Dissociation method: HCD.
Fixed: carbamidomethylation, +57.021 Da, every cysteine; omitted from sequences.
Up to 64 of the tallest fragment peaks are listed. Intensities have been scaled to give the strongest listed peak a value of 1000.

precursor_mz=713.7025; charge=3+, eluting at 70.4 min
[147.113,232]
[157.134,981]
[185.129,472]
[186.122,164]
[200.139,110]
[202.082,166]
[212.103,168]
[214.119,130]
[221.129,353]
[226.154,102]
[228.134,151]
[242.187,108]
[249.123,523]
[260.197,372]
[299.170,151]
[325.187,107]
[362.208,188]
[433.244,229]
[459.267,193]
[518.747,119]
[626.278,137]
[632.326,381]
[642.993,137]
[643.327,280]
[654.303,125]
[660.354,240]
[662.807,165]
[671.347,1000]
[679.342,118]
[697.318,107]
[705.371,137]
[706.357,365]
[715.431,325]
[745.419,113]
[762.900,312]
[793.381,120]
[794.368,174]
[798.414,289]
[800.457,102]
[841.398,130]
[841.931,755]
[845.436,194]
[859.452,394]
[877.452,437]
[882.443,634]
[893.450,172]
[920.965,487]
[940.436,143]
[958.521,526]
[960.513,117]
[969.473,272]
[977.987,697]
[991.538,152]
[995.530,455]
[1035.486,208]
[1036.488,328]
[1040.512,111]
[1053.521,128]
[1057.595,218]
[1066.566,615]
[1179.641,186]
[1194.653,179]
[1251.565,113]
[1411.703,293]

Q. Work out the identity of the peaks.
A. 147.113 is y1 +K | 260.197 is y2 +L | 632.326 is y6 | 859.452 is y8 +NI | 958.521 is y9 +V | 1057.595 is y10 +V | 1194.653 is y11 +H | 1411.703 is y13 +GC | 706.357 is y13 2+ | 762.900 is y14 2+ +I | 798.414 is y15 2+ +A | 841.931 is y16 2+ +S | 877.452 is y17 2+ +A | 920.965 is y18 2+ +S | 977.987 is y19 2+ +N | 185.129 is b2 +AL | 299.170 is b3 +N | 242.187 is y2-H2O | 969.473 is y19-NH3 2+ | 157.134 is a2 | 186.122 is int. VN-CO | 200.139 is int. LN-CO | 202.082 is int. NS | 214.119 is int. VN | 228.134 is int. LN

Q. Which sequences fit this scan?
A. ALNSASAIGCHVVNIGAEDLK (0.99)

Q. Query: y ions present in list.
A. y1, y2, y6, y8, y9, y10, y11, y13, y14, y15, y16, y17, y18 and y19.

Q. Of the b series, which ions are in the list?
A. b2 and b3.

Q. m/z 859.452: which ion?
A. m/z 859.452: y8, the last 8 residues (NIGAEDLK), charge 1+.